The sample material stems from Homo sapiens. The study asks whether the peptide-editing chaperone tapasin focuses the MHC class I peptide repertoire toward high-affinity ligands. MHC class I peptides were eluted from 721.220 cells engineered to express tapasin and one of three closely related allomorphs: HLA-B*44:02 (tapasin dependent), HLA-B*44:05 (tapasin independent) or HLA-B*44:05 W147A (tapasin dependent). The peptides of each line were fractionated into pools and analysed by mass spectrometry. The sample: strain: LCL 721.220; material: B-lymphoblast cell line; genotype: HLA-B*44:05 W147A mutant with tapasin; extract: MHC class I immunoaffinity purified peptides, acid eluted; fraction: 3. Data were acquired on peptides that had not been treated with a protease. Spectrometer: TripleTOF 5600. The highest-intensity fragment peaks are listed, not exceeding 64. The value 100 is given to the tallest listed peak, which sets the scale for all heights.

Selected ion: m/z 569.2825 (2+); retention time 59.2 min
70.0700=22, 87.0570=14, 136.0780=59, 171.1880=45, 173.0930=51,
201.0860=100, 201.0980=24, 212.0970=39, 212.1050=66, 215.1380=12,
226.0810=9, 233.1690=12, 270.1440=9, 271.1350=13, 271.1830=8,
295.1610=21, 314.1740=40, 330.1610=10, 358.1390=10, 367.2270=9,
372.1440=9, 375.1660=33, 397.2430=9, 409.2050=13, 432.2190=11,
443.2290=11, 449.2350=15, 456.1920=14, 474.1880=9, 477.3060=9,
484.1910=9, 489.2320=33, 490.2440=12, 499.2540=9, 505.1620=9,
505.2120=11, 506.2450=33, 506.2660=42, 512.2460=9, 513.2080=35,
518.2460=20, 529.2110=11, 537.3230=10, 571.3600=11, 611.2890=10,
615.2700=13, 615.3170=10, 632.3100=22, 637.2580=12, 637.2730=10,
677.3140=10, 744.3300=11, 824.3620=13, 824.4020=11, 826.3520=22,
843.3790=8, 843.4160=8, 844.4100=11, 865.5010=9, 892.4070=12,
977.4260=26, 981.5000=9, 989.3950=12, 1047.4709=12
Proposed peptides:
  AEIFGNPNYL | 99%
Modifications: none
Elemental formula: C53H76N12O16
Calculated monoisotopic mass: 1136.5502 Da
Precursor error: +0.2 ppm
From protein: 26S proteasome non-ATPase regulatory subunit 5 (PSMD5, Q16401)
Taxon: Homo sapiens
Neutral mass: 1136.550 Da
Peak annotations: 295.16 y2+ | 409.21 y3+ | 506.27 y4+ | 677.31 y6+ | 824.40 y7+ | 201.09 b2+ | 314.17 b3+ | 518.25 b5+ | 632.31 b6+ | 843.42 b8+ | 489.23 y4-NH3+ | 443.23 b4-H2O+ | 615.27 b6-NH3+ | 826.35 b8-NH3+ | 173.09 a2+ | 375.17 int. PNY | 432.22 int. IFGN | 87.06 immonium N | 136.08 immonium Y | 490.24 y4-NH3+ isotope